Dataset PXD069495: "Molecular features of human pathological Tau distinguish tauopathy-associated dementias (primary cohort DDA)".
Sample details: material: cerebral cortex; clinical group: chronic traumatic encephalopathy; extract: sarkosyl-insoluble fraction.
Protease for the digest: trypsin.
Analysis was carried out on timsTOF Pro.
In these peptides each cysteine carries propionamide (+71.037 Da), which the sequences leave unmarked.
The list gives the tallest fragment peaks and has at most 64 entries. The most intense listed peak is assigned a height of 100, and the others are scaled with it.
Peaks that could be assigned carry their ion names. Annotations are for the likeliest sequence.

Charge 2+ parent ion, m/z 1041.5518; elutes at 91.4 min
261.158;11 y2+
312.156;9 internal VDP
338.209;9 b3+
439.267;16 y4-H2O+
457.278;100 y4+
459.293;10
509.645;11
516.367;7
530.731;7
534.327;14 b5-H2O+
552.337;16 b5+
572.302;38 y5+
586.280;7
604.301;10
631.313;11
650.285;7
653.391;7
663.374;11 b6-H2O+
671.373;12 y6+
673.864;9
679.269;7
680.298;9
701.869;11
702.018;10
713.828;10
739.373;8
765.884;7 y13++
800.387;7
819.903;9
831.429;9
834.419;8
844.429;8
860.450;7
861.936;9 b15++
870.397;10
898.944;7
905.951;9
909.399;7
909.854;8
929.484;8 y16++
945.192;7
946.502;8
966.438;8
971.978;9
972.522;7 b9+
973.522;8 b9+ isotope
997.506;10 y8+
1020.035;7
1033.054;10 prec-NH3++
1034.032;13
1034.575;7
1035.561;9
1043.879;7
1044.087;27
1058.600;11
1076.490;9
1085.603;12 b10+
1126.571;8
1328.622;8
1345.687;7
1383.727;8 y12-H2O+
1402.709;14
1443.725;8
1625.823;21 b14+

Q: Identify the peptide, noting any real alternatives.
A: [Gln->pyro-Glu]-QLLLTEGPHLYYVDPVNK
Assignment confidence: secure

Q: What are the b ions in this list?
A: b3, b5, b9, b10, b14 and b15.

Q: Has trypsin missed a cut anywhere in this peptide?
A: Zero.

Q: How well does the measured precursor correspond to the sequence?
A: By calculation the m/z is 1041.5489, which means an error of +2.7 ppm.

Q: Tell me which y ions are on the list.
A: y2, y4, y5, y6, y8, y13 and y16.